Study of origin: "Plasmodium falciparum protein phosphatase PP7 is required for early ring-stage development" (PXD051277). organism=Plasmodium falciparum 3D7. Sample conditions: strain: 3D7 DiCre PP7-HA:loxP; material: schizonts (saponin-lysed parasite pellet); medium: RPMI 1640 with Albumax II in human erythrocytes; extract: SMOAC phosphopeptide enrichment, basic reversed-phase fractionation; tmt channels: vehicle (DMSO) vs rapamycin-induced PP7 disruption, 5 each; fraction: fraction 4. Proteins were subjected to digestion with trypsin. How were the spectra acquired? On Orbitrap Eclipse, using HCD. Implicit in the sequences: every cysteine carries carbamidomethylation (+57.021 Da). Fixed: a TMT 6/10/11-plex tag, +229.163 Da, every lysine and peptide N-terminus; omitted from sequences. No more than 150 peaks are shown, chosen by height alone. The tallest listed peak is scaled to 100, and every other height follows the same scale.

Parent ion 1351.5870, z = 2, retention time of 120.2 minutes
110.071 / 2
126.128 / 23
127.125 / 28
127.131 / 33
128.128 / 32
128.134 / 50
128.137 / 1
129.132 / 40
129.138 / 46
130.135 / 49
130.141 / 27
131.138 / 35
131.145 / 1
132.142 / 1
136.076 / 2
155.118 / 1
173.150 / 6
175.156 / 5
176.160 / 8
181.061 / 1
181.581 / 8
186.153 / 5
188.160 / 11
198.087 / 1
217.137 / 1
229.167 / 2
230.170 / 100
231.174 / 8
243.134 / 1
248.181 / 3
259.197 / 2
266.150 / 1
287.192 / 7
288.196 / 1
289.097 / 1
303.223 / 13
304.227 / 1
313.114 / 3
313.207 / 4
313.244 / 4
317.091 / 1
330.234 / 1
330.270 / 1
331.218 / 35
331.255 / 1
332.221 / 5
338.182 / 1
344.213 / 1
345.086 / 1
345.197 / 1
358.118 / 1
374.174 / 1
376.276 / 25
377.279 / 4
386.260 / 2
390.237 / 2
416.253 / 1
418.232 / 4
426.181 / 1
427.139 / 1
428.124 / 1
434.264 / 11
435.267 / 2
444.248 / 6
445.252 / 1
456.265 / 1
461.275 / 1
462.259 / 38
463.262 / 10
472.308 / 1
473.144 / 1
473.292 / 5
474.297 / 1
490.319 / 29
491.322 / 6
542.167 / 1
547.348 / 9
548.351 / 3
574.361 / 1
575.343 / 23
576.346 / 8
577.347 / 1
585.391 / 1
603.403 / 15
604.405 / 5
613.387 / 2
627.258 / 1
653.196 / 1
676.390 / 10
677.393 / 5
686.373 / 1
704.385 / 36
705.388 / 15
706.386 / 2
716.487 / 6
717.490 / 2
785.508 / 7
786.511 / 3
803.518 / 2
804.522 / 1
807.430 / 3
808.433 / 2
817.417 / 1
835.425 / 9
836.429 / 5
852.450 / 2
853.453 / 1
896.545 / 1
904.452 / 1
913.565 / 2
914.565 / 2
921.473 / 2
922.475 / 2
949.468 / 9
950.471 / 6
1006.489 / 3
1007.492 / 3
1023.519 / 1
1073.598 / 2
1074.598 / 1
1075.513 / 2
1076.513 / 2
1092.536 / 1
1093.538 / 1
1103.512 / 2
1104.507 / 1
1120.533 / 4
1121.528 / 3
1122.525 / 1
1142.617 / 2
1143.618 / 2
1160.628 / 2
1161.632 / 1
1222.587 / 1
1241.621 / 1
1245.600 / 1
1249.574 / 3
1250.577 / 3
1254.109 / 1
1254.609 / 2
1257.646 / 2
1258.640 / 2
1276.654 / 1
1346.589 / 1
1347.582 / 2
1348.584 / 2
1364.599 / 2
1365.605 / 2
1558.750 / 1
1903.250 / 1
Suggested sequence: TMLEMNGNEDS[+79.9663]CQS[+79.9663]IINK
Conf.: 0.99
Other contenders: -
Modifications: phosphorylation on S11 and phosphorylation on S14 | Theoretical neutral mass: 2701.1606 Da | Matched intensity: 86% | Cleavages seen: 14 of 17 | Protein match: At4g15545-like C-terminal domain-containing protein (PF3D7_0914400, Q8I308) | Position in protein: 138-155 | Species: Plasmodium falciparum | Order not shown by the fragments: S11-S14
Assigned peaks:
reporter	126.128
reporter	127.125
reporter	127.131
reporter	128.128
reporter	128.134
reporter	128.137
reporter	129.132
reporter	129.138
reporter	130.135
reporter	130.141
reporter	131.138
reporter	131.145
reporter isotope	132.142
whole tag	230.170
whole tag isotope	231.174
int LE	243.134
int CQ	289.097
a1	303.223
a1 isotope	304.227
b1	331.218
b1 isotope	332.221
int MLE	374.174
y1	376.276
y1 isotope	377.279
a2	434.264
a2 isotope	435.267
b2-H2O	444.248
b2-H2O isotope	445.252
b2	462.259
b2 isotope	463.262
y2-H2O	472.308
y2-NH3	473.292
y2-NH3 isotope	474.297
y2	490.319
y2 isotope	491.322
a3	547.348
a3 isotope	548.351
b3	575.343
b3 isotope	576.346
b3 2nd isotope	577.347
y3-H2O	585.391
y3	603.403
y3 isotope	604.405
a4	676.390
a4 isotope	677.393
b4-H2O	686.373
b4	704.385
b4 isotope	705.388
b4 2nd isotope	706.386
y4	716.487
y4 isotope	717.490
y5-H3PO4	785.508
y5-H3PO4 isotope	786.511
a5	807.430
a5 isotope	808.433
b5-H2O	817.417
b5	835.425
b5 isotope	836.429
y6-H3PO4	913.565
y6-H3PO4 isotope	914.565
a6	921.473
a6 isotope	922.475
b6	949.468
b6 isotope	950.471
b7	1006.489
b7 isotope	1007.492
y7-H3PO4	1073.598
y7-H3PO4 isotope	1074.598
a8	1092.536
a8 isotope	1093.538
b8-NH3	1103.512
b8-NH3 isotope	1104.507
b8	1120.533
b8 isotope	1121.528
b8 2nd isotope	1122.525
b9	1249.574
b9 isotope	1250.577
b10-H2O	1346.589
b10-NH3	1347.582
b10-NH3 isotope	1348.584
b10	1364.599
b10 isotope	1365.605